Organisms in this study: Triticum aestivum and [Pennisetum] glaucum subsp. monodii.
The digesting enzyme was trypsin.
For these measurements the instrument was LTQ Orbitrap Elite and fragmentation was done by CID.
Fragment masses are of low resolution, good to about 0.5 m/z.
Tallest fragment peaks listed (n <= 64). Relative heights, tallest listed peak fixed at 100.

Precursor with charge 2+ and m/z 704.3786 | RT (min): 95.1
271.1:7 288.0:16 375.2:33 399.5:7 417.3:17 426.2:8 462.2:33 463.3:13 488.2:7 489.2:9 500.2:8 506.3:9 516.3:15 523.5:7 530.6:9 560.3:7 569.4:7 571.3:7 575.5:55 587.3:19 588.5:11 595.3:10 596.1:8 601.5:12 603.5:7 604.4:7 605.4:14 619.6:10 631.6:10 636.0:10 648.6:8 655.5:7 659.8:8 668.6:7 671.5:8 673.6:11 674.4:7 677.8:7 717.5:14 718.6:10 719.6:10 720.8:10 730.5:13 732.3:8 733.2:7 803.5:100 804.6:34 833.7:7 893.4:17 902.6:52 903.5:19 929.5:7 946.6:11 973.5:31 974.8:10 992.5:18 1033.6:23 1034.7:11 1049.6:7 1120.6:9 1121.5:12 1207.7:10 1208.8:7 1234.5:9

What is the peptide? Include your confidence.
1) AESFAVLDLSSLR (confidence 0.99)

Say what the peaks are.
375.2 = y3 +SLR, 462.2 = y4 +S, 575.5 = y5 +L, 803.5 = y7 +LD, 902.6 = y8 +V, 973.5 = y9 +A, 1207.7 = y11 +SF, 506.3 = b5, 605.4 = b6 +V, 833.7 = b8 +LD, 946.6 = b9 +L, 1033.6 = b10 +S, 417.3 = b4-H2O, 488.2 = b5-H2O, 587.3 = b6-H2O, 929.5 = b9-NH3, 288.0 = b3 or y2, 1120.6 = y10 or b11, 463.3 = y4 13C, 804.6 = y7 13C, 903.5 = y8 13C, 1034.7 = b10 13C, 1208.8 = y11 13C